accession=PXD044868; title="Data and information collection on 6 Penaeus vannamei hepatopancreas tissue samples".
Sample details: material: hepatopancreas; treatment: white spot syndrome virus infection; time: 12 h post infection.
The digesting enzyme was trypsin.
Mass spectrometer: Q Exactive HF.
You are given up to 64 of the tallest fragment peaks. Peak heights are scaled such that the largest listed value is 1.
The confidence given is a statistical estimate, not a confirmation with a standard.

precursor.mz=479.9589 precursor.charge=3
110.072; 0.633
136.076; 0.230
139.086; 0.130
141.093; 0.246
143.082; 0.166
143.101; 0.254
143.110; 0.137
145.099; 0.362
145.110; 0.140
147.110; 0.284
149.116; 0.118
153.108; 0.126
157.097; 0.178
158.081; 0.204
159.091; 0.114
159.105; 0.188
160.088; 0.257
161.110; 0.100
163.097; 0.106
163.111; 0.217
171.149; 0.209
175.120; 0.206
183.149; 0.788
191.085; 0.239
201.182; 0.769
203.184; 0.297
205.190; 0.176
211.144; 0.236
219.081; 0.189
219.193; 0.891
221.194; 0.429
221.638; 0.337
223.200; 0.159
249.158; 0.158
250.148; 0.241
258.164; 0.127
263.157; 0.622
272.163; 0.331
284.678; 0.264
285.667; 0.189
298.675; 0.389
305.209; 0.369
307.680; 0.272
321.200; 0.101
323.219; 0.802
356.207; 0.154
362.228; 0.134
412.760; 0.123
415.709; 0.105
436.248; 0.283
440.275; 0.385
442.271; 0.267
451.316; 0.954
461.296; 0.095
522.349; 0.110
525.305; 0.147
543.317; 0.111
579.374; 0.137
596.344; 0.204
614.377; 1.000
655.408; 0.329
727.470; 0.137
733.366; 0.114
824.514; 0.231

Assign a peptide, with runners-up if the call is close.
* (itraq8)-HTAPIYK(itraq8), probability 99%

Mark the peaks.
110.072 is immonium H, 136.076 is immonium Y, 221.638 is b1^2+, 263.157 is b2-H2O^2+, 272.163 is b2^2+, 298.675 is b3-H2O^2+, 305.209 is intact tag, 307.680 is b3^2+, 356.207 is b4^2+, 412.760 is y4^2+, 442.271 is b1, 451.316 is y1, 525.305 is b2-H2O, 543.317 is b2, 596.344 is b3-H2O, 614.377 is y2, 824.514 is y4